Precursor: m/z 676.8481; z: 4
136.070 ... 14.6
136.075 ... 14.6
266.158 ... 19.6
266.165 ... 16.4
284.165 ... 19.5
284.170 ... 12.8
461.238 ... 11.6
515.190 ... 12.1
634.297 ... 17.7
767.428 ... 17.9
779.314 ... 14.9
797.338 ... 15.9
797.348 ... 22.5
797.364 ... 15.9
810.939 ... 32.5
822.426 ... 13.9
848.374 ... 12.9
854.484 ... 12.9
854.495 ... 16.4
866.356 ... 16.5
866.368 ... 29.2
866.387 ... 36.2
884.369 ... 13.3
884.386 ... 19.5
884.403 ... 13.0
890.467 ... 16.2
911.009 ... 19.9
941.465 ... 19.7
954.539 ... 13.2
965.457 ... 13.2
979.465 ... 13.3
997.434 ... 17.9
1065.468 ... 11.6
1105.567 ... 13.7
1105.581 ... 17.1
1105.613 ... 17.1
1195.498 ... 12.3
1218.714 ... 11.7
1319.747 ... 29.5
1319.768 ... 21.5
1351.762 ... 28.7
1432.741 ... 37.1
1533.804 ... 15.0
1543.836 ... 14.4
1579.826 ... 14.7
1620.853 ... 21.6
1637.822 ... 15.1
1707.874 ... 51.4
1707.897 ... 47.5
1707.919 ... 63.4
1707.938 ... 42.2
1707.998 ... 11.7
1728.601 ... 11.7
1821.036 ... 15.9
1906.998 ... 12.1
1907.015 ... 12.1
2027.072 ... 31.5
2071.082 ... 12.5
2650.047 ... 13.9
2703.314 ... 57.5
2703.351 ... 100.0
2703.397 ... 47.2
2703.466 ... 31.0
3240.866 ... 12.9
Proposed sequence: DSKDSTYSLSSTLTLSKADYEKHK
Match confidence: 90%
Modified residues: none; Molecular formula: C116H186N30O44; Calculated mass: 2703.3239 Da; Bond coverage: 11 of 23; Stretches of unproven order: D1-T6, T14-L15, S16-K17, A18-K22, H23-K24
Fragment matches: 136.08 -> immonium Y | 266.17 -> y2-H2O | 284.17 -> y2 | 515.19 -> b5-H2O | 634.30 -> b6 | 767.43 -> y13^2 | 779.31 -> b7-H2O | 797.34 -> b7 | 810.94 -> y14^2 | 854.48 -> y15^2 | 866.36 -> b8-H2O | 884.37 -> b8 | 890.47 -> y7 | 911.01 -> y16^2 | 954.54 -> y17^2 | 979.47 -> b9-H2O | 997.43 -> b9 | 1105.57 -> y9 | 1319.75 -> y11 | 1432.74 -> y12 | 1533.80 -> y13 | 1620.85 -> y14 | 1707.90 -> y15 | 1821.04 -> y16 | 2071.08 -> y18

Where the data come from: Organism(s): Homo sapiens. Sample conditions: run type: fraction series; strain: IHW09075; material: HLA-homozygous B lymphoblastoid cells; medium: RPMI with 15% fetal bovine serum and sodium pyruvate; extract: HLA-DQ-bound peptides (SPVL3 antibody affinity eluate); fraction: RP-HPLC fraction 20. Digestion enzyme: none used. Instrument: TripleTOF 5600.